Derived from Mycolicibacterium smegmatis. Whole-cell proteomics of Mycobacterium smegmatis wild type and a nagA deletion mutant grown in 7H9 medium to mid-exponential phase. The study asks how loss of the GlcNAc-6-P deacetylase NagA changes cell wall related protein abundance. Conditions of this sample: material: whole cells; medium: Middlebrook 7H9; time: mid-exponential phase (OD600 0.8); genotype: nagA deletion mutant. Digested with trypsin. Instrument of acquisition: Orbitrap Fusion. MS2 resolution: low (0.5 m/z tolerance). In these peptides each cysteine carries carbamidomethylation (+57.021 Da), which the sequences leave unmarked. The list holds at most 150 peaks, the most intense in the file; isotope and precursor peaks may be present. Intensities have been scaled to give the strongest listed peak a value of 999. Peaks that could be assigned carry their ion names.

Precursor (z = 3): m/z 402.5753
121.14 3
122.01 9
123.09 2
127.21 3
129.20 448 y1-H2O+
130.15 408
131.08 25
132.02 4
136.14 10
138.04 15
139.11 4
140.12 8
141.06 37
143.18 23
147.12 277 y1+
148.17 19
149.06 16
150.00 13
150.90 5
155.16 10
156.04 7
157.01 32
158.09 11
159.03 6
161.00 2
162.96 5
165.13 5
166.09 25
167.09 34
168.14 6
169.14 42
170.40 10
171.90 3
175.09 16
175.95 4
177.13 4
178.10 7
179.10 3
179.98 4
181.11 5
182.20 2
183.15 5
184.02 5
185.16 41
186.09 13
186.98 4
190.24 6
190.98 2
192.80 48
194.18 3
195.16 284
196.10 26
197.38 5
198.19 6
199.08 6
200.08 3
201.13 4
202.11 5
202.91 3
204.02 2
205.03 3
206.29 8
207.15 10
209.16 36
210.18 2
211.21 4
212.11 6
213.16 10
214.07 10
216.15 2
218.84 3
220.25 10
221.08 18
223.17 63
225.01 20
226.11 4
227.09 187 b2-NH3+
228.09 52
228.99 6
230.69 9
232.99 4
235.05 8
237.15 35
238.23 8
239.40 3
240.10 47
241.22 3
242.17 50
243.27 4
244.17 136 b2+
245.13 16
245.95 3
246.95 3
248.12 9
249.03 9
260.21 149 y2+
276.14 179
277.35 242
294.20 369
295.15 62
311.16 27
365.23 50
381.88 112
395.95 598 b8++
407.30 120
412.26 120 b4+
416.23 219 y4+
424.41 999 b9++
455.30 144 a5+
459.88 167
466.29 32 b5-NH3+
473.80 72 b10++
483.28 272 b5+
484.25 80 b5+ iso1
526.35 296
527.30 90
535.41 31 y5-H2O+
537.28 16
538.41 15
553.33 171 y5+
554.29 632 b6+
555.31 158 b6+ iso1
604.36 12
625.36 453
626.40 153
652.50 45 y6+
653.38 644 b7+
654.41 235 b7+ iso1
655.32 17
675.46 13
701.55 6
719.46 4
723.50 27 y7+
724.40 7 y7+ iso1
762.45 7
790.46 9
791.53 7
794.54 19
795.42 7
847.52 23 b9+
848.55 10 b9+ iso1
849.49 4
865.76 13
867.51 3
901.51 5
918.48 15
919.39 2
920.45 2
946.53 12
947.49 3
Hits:
1) SRPAAAVHGVIK (0.99)
Molecular formula: C53H92N18O14
Monoisotopic mass: 1204.7040 Da
Intensity explained: 57%
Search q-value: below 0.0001
Source protein: Phosphomannomutase/phosphoglucomutase (MSMEG_1834, A0QTG6)
Protein positions: 2-13
Protein's organism: Mycolicibacterium smegmatis
Precursor neutral mass: 1204.704 Da
Order not fixed by the main ion series: S1-R2, P3-A4